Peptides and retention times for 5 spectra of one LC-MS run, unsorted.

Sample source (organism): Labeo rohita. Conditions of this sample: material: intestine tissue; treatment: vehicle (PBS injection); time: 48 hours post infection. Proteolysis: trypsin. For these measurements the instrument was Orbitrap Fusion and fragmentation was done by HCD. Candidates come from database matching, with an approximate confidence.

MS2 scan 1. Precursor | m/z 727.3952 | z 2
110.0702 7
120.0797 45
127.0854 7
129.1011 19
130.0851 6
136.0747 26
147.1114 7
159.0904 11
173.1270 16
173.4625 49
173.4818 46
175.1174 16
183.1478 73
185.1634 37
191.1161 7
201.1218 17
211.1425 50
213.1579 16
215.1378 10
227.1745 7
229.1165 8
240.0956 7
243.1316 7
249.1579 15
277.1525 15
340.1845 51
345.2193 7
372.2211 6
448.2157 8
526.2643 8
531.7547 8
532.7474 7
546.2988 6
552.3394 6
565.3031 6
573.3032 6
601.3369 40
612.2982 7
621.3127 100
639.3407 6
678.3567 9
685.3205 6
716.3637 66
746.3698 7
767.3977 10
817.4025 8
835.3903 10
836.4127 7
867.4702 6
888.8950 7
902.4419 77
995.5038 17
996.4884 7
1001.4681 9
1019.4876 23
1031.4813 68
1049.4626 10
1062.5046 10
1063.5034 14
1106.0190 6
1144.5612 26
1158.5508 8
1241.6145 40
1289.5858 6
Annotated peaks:
621.3127: y11(2+)
902.4419: y8
183.1478: int LP-CO
1031.4813: y9
716.3637: y7
340.1845: int PLE
211.1425: int LP
601.3369: y6
1241.6145: y11
185.1634: a2
1144.5612: y10
175.1174: y1
213.1579: b2
159.0904: imm(W)
215.1378: int LE-CO
526.2643: int PLEW
243.1316: int LE
345.2193: y3
836.4127: b7-NH3
552.3394: b5
Peptide matches:
1. VLPLEWN[+0.9840]GQAGLR [confident, 99%]
tR = 79.2 min

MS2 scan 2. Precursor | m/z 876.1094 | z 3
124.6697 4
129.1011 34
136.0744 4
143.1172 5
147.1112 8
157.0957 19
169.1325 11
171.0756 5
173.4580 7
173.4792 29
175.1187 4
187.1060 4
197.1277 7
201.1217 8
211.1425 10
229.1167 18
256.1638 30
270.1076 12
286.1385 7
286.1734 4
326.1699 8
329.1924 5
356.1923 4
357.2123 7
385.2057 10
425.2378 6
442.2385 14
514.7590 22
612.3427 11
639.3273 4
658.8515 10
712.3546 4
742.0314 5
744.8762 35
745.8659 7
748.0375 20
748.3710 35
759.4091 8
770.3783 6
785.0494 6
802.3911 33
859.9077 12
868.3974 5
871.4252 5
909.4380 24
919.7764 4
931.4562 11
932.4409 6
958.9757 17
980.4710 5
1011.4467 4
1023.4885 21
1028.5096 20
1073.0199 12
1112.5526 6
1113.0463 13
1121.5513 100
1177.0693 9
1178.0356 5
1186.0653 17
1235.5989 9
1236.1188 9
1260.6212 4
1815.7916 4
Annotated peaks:
1121.5513: y20(2+)
744.8762: y13(2+)
129.1011: a2
802.3911: y14(2+)
256.1638: b3
909.4380: y16(2+)
1023.4885: y18(2+)
157.0957: b2
229.1167: int VE
958.9757: y17(2+)
1186.0653: y21(2+)
1113.0463: y20-NH3(2+)
859.9077: y15(2+)
1073.0199: y19(2+)
169.1325: int PV-CO
658.8515: y11(2+)
385.2057: b4
1235.5989: y22(2+)
1177.0693: y21-H2O(2+)
326.1699: int VEP
201.1217: int TV
197.1277: int PV
357.2123: a4
425.2378: int VVEP
1112.5526: y20-H2O(2+)
175.1187: y1
187.1060: int VS
356.1923: y3-NH3
136.0744: imm(Y)
639.3273: int PVEVVD
Peptide matches:
1. GVVEPVEVVDN[+0.9840]GDRTHTVSYVPTR [confident, 99%]
tR = 58.8 min

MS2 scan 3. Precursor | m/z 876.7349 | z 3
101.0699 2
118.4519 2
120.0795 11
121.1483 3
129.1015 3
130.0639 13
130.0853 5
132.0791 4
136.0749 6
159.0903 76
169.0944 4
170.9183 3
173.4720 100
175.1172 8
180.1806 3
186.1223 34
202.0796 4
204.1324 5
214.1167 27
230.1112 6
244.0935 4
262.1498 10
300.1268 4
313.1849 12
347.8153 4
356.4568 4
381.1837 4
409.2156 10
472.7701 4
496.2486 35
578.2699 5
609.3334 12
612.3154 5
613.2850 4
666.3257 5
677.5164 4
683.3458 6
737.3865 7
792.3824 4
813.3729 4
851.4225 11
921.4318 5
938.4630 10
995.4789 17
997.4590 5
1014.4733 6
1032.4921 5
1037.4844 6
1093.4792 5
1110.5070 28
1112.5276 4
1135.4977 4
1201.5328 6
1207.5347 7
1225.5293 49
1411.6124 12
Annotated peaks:
159.0903: imm(W)
1225.5293: y11
496.2486: y4
186.1223: a2
1110.5070: y10
214.1167: b2
995.4789: y9
313.1849: b3
609.3334: y5
1411.6124: y12
851.4225: y7
120.0795: imm(F)
409.2156: y3
262.1498: y2
938.4630: y8
175.1172: y1
1207.5347: y11-H2O
737.3865: y6
683.3458: b7
666.3257: b7-NH3
921.4318: y8-NH3
1093.4792: y10-NH3
202.0796: int SN
813.3729: b8-NH3
300.1268: int NGQ
101.0699: imm(Q)
Peptide matches:
1. NVVNGQAFSNWWDN[+0.9840]GSNQISFSR [confident, 99%]
tR = 92.9 min

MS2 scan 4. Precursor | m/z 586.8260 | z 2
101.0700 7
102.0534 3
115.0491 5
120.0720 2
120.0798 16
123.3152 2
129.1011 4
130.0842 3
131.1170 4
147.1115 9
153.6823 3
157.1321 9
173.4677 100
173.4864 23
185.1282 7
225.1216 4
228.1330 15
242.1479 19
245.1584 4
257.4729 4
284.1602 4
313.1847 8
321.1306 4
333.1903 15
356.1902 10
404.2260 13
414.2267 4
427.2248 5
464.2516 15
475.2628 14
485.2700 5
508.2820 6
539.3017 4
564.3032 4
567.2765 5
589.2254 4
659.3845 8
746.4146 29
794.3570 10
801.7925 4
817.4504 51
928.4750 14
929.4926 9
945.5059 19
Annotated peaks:
817.4504: y8
746.4146: y7
945.5059: y9
242.1479: int LQ
228.1330: b2
464.2516: y9-H2O(2+)
333.1903: y2
475.2628: y4
928.4750: y9-NH3
404.2260: y3
356.1902: b3
147.1115: y1
157.1321: int AL-CO
313.1847: int LQA
659.3845: y6
101.0700: imm(Q)
185.1282: int AL
115.0491: b1
427.2248: b4
129.1011: y1-H2O
130.0842: y1-NH3
Peptide matches:
1. [+43.0058]-ALQASALAAWK [probable, 85%]
tR = 88.3 min

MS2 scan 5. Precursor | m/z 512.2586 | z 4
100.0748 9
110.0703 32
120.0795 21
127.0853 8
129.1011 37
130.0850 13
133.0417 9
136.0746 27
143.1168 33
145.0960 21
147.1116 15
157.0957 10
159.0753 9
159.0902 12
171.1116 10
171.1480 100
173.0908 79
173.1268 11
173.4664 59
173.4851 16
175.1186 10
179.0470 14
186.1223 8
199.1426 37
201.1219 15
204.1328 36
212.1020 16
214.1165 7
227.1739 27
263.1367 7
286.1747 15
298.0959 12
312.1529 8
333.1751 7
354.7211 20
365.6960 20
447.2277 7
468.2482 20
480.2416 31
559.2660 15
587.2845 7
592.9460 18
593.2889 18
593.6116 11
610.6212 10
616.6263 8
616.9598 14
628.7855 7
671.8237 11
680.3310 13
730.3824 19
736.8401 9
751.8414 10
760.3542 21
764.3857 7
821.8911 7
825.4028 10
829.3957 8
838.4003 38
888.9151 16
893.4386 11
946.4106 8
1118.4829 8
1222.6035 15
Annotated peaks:
171.1480: a2
173.0908: int AT
838.4003: y14(2+)
199.1426: b2
129.1011: y1-H2O
204.1328: y2
143.1168: int VA-CO
110.0703: imm(H)
480.2416: y4
136.0746: imm(Y)
145.0960: int AT-CO
120.0795: imm(F)
760.3542: y12(2+)
365.6960: y6(2+)
730.3824: y6
592.9460: y15(3+)
888.9151: y15(2+)
559.2660: y14(3+)
1222.6035: y10
147.1116: y1
616.9598: y16(3+) M+1
680.3310: y11(2+)
130.0850: y1-NH3
298.0959: int C[+57.0215]H
893.4386: y7
671.8237: y11-NH3(2+)
171.1116: int VA
751.8414: y12-NH3(2+)
157.0957: int GV
159.0753: int TG
133.0417: imm(C(cam))
616.6263: y16(3+)
186.1223: y2-H2O
829.3957: y14-H2O(2+)
333.1751: y3
447.2277: y7(2+)
Peptide matches:
1. VVATGVC[+57.0215]HTDLYHLFEGK [confident, 99%]
tR = 65.7 min